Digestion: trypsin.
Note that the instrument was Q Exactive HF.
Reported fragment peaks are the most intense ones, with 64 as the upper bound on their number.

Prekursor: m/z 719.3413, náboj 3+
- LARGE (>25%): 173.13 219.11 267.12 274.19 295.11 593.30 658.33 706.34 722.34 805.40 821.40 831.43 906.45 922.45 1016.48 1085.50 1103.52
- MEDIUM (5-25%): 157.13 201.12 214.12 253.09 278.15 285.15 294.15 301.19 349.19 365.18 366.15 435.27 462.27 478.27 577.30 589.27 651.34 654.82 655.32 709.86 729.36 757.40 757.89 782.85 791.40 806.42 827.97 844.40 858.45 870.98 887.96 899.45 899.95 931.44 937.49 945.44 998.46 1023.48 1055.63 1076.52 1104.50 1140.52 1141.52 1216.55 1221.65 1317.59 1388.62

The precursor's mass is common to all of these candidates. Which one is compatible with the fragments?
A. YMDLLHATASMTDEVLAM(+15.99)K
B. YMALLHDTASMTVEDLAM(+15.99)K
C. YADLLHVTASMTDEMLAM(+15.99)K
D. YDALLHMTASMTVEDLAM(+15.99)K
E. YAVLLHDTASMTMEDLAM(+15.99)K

YMALLHDTASMTVEDLAM(+15.99)K, choice B. Matched b and y ions: 12 for A, 17 for B, 4 for C, 12 for D and 5 for E.

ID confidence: high
Fragment assignments:
internal TV-CO: 173.13
internal TV: 201.12
internal HD: 253.09
a2: 267.12
y2: 294.15
b2: 295.11
y3-CH4SO: 301.19
y3: 365.18
b3: 366.15
internal ALLH: 435.27
y4: 478.27
y5: 593.30
y6: 722.34
b6: 729.36
y7-CH4SO: 757.40
y14^2: 782.85
y7: 821.40
b7: 844.40
y17-CH4SO^2: 899.45
y17-CH4SO^2 13C: 899.95
y8: 922.45
y17^2: 931.44
b8: 945.44
b9-H2O: 998.46
b9: 1016.48
y10-CH4SO: 1076.52
b10-H2O: 1085.50
b10: 1103.52
y10: 1140.52
y10 13C: 1141.52
b11-H2O: 1216.55
b12-H2O: 1317.59